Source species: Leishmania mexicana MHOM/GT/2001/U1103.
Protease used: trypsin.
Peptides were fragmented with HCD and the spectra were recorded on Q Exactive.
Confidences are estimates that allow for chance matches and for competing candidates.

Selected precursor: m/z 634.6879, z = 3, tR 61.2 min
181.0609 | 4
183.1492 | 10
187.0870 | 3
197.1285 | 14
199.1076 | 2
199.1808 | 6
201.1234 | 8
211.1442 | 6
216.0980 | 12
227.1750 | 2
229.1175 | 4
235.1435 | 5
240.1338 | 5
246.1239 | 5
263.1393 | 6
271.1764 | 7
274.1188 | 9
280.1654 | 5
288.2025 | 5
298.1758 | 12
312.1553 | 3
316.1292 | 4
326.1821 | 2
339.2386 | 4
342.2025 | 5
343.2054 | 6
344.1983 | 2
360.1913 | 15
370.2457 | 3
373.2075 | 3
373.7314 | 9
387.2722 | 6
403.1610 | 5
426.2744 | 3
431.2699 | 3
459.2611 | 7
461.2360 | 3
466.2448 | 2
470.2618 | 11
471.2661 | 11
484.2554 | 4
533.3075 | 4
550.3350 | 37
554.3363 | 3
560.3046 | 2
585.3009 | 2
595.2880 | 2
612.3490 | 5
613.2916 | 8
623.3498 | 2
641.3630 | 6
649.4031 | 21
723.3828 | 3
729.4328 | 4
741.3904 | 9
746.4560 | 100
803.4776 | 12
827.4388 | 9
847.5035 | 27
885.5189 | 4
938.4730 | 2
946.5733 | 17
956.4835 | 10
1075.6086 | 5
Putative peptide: SQKPISWEVTPVYVLR - 99%
Molecular formula: C89H140N22O24
Precursor error: +0.4 ppm
Bonds covered: 10 of 15
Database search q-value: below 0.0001
Protein: EF-hand domain-containing protein (LMXM_22_0170, E9AVK1)
Protein's organism: Leishmania mexicana
Residues whose order the peaks leave open: S1-Q2, K3-S6, L15-R16
Marked peaks: internal PI-CO at 183.15; internal PV at 197.13; internal TP at 199.11; internal IS at 201.12; internal PI at 211.14; b2+ at 216.10; internal EV at 229.12; internal VY-CO at 235.14; internal SW-CO at 246.12; internal VY at 263.14; y2-NH3+ at 271.18; internal SW at 274.12; internal PIS-H2O at 280.17; y2+ at 288.20; internal PIS at 298.18; internal WE at 316.13; b3-H2O+ at 326.18; internal KPI at 339.24; internal PVY at 360.19; y3-NH3+ at 370.25; y6++ at 373.73; y3+ at 387.27; internal SWE at 403.16; internal KPIS at 426.27; internal PVYV at 459.26; internal TPVY at 461.24; internal PISW at 484.26; y4-NH3+ at 533.31; y4+ at 550.34; b6-H2O+ at 623.35; b6+ at 641.36; y5+ at 649.40; y6-NH3+ at 729.43; y6+ at 746.46; b7+ at 827.44; y7+ at 847.50; b8-H2O+ at 938.47; y8+ at 946.57; b8+ at 956.48; y9+ at 1075.61